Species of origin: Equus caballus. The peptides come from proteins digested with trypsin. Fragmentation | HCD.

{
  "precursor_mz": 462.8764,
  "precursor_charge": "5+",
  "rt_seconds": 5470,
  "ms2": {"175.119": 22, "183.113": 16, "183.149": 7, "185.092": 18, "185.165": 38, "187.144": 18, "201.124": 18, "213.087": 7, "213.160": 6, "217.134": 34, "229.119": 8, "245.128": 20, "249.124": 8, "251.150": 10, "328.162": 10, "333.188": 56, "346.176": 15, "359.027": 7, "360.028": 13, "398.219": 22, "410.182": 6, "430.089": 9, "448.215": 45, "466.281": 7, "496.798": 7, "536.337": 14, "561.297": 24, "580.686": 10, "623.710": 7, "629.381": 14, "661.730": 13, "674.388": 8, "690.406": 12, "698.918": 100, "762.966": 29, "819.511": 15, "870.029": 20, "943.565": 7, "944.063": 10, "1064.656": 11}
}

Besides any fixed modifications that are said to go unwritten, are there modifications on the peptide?
No modifications to list.

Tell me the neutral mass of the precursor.
It comes to 2309.346 Da, via (m/z − 1.00728) × 5.

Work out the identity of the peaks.
| m/z | ion |
|---|---|
| 698.918 | y12++ |
| 333.188 | y3 |
| 448.215 | y4 |
| 185.165 | a2 |
| 217.134 | internal PF-CO |
| 762.966 | y13++ |
| 561.297 | y5 |
| 175.119 | y1 |
| 245.128 | internal PF |
| 870.029 | y15++ |
| 185.092 | internal DP-CO |
| 201.124 | internal LD-CO |
| 346.176 | internal PFT |
| 819.511 | y14++ |
| 629.381 | y16+++ |
| 536.337 | y9++ |
| 661.730 | y17+++ |
| 690.406 | y12-NH3++ |
| 944.063 | y16++ M+1 |
| 249.124 | internal FT |
| 674.388 | y6 |
| 229.119 | internal LD |
| 943.565 | y16++ |
| 466.281 | y12+++ |
| 213.087 | internal DP |
| 213.160 | b2 |

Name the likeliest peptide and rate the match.
#1 VLDPFTIKPLDRKLILDSAR	very strong

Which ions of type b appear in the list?
b2.